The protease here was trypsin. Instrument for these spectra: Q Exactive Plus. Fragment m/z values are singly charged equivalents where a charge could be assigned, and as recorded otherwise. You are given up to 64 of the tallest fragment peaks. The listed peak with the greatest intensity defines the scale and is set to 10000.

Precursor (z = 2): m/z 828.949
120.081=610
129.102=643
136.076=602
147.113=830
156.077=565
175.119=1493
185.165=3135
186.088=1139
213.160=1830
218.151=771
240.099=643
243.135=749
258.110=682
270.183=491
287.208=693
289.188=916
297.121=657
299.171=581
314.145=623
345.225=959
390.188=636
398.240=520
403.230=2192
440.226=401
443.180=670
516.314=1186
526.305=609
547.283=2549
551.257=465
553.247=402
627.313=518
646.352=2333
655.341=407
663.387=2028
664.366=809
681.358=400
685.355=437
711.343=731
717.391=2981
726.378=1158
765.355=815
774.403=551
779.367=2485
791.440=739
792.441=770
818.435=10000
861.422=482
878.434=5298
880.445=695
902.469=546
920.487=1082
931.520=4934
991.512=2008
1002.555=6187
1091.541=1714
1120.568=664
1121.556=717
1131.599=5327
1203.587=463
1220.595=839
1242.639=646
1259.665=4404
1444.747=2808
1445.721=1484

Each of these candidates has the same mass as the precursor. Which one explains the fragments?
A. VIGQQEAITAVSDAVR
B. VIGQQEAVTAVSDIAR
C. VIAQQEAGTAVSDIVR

Result: A, VIGQQEAITAVSDAVR. Matched b and y ions: 17 for A, 12 for B and 3 for C.

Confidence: confident
Explained peaks: y1 (175.119), a2 (185.165), internal GQ (186.088), b2 (213.160), internal QE-H2O (240.099), internal QE (258.110), b3 (270.183), internal IGQ (299.171), internal GQQ (314.145), y3 (345.225), b4 (398.240), b5 (526.305), y5 (547.283), y6 (646.352), b6 (655.341), y13-H2O(2+) (685.355), y7 (717.391), b7 (726.378), y8 (818.435), y9 (931.520), y10 (1002.555), y11 (1131.599), y12-NH3 (1242.639), y12 (1259.665), y14 (1444.747)